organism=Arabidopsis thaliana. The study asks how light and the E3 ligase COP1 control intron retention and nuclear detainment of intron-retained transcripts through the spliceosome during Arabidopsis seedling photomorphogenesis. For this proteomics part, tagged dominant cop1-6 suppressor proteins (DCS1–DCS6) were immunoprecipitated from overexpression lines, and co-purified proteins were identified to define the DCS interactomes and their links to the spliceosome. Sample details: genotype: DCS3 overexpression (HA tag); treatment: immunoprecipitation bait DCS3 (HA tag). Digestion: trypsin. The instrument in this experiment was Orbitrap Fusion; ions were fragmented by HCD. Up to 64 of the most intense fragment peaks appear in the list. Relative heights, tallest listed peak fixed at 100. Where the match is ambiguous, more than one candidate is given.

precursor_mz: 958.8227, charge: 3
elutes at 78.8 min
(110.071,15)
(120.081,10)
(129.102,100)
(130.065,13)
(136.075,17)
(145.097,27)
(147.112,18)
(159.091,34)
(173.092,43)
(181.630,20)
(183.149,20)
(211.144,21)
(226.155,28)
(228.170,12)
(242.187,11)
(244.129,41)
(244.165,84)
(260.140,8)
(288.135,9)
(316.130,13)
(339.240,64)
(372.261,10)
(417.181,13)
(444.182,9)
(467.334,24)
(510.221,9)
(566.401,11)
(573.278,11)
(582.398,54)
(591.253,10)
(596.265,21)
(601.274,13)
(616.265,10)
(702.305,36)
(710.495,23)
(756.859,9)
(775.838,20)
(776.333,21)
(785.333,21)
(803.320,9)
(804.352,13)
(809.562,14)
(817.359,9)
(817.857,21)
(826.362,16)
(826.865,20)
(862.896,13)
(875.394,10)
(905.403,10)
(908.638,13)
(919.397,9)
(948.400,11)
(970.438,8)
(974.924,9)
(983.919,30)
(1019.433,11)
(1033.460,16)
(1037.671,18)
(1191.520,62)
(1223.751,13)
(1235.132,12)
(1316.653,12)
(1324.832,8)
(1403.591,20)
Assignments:
m/z 147.112: y1
m/z 244.165: y2
m/z 372.261: y3
m/z 582.398: y5
m/z 710.495: y6
m/z 809.562: y7
m/z 908.638: y8
m/z 1037.671: y9
m/z 1223.751: y10
m/z 173.092: b2
m/z 244.129: b3
m/z 601.274: b6
m/z 1191.520: b11
m/z 596.265: b11 2+
m/z 1403.591: b13
m/z 702.305: b13 2+
m/z 775.838: b14 2+
m/z 826.362: b15 2+
m/z 919.397: b16 2+
m/z 983.919: b17 2+
m/z 1033.460: b18 2+
m/z 129.102: y1-H2O
m/z 226.155: y2-H2O
m/z 467.334: y4-H2O
m/z 817.359: b15-H2O 2+
m/z 817.857: b15-NH3 2+
m/z 974.924: b17-H2O 2+
m/z 145.097: a2
m/z 573.278: a6
m/z 183.149: internal-PL-CO
m/z 211.144: internal-PL
m/z 228.170: internal-VK
m/z 242.187: internal-LK
m/z 260.140: internal-TW-CO
m/z 288.135: internal-TW
m/z 316.130: internal-WE
m/z 339.240: internal-KPL
m/z 444.182: internal-GRDD
m/z 110.071: immonium H
m/z 120.081: immonium F
m/z 136.075: immonium Y
m/z 159.091: immonium W
m/z 776.333: b14 2+ isotope
m/z 826.865: b15 2+ isotope
First choice: TAAYGHFGRDDPDFTWEVVKPLKPK, very high
Modified residues: none; Precursor error: -1.3 ppm; Cleavages seen: 15 of 24; From protein: S-adenosylmethionine synthase 3 (METK3, Q9SJL8); Position in protein: 365-389; Order not fixed by the main ion series: T1-A2, Y4-H6, F7-D11, P12-D13, P21-L22